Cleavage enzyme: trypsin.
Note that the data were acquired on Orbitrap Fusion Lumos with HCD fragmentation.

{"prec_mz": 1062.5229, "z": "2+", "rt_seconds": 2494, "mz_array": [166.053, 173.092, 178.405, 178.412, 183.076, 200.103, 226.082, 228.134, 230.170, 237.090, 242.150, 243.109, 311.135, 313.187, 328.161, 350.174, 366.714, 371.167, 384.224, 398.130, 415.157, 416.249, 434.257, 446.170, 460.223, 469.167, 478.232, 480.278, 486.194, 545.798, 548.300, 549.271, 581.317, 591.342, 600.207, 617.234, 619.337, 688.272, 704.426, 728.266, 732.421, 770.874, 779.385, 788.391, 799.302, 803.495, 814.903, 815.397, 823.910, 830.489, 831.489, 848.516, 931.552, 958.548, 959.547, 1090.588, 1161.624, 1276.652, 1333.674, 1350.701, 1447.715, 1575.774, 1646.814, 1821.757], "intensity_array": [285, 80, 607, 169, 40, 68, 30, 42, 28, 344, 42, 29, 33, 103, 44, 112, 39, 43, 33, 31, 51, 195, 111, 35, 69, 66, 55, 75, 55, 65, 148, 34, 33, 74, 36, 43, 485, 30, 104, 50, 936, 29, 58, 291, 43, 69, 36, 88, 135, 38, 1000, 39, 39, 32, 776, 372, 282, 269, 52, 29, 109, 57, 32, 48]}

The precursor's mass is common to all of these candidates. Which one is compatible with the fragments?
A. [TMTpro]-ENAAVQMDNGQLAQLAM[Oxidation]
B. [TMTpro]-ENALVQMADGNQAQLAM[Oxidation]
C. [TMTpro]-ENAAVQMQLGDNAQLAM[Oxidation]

B, i.e. [TMTpro]-ENALVQMADGNQAQLAM[Oxidation]. b and y ions that find a matching peak: 10 for A, 18 for B and 10 for C.

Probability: 0.99
Peaks accounted for:
- 831.489: b5
- 732.421: b4
- 959.547: b6
- 619.337: b3
- 1090.588: b7
- 237.090: y2
- 166.053: y1
- 1161.624: b8
- 1276.652: b9
- 548.300: b2
- 350.174: y3
- 434.257: b1
- 1447.715: b11
- 704.426: a4
- 313.187: internal AQL
- 173.092: y2-CH4SO
- 591.342: a3
- 803.495: a5
- 460.223: y4-H2O
- 200.103: internal QA
- 1575.774: b12
- 478.232: y4
- 1333.674: b10
- 415.157: internal DGNQ
- 328.161: internal QAQ
- 371.167: internal GNQA
- 228.134: internal VQ
- 242.150: internal QL
- 931.552: a6
- 446.170: internal QMAD
- 549.271: y5
- 384.224: internal AQLA
- 1646.814: b13
- 243.109: internal NQ